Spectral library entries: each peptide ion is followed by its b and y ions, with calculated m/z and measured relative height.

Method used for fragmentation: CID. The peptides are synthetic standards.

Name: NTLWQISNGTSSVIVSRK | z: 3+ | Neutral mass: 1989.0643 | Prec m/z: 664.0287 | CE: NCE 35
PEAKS
> 216.10   40 <b2>
> 329.18   70 <b3>
> 489.31   10 <y4>
> 515.26   70 <b4>
> 517.30   20 <y10^2>
> 574.33   60 <y11^2>
> 602.40   20 <y5>
> 617.84   110 <y12^2>
> 643.32   110 <b5>
> 674.38   170 <y13^2>
> 738.41   480 <y14^2>
> 756.40   40 <b6>
> 831.45   999 <y15^2>
> 875.53   10 <y8>
> 887.99   440 <y16^2>
END

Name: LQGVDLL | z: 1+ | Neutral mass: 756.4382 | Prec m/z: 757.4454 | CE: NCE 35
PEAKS
> 242.15   90 <b2>
> 299.17   10 <b3>
> 360.21   20 <y3>
> 398.24   260 <b4>
> 513.27   519 <b5>
> 516.30   130 <y5>
> 626.35   999 <b6>
> 644.36   20 <y6>
END

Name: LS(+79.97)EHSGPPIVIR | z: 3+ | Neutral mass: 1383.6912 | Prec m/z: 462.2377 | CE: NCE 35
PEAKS
> 175.12   60 <y1>
> 194.14   30 <y3^2>
> 274.10   40 <b4^2>
> 281.09   30 <b2>
> 288.20   210 <y2>
> 299.21   190 <y5^2>
> 317.62   10 <b5^2>
> 346.13   879 <b6^2>
> 347.73   979 <y6^2>
> 376.24   70 <y7^2>
> 387.27   789 <y3>
> 394.65   500 <b7^2>
> 410.13   10 <b3>
> 419.76   70 <y8^2>
> 443.18   110 <b8^2>
> 488.29   50 <y9^2>
> 499.72   70 <b9^2>
> 500.36   460 <y4>
> 547.19   50 <b4>
> 549.26   40 <b10^2>
> 552.81   80 <y10^2>
> 597.41   999 <y5>
> 634.22   10 <b5>
> 636.31   190 <y11^2>
> 691.24   230 <b6>
> 694.46   80 <y6>
> 751.48   50 <y7>
> 788.30   30 <b7>
> 838.51   30 <y8>
> 885.35   20 <b8>
> 998.43   10 <b9>
END

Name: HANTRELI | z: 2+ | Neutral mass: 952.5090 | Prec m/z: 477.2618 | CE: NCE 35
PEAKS
> 209.10   420 <b2>
> 245.19   20 <y2>
> 290.65   20 <b5^2>
> 323.15   30 <b3>
> 355.17   190 <b6^2>
> 411.71   999 <b7^2>
> 424.19   30 <b4>
> 530.33   30 <y4>
> 580.30   30 <b5>
> 631.38   120 <y5>
> 709.34   30 <b6>
> 745.42   769 <y6>
> 816.46   490 <y7>
> 822.42   40 <b7>
END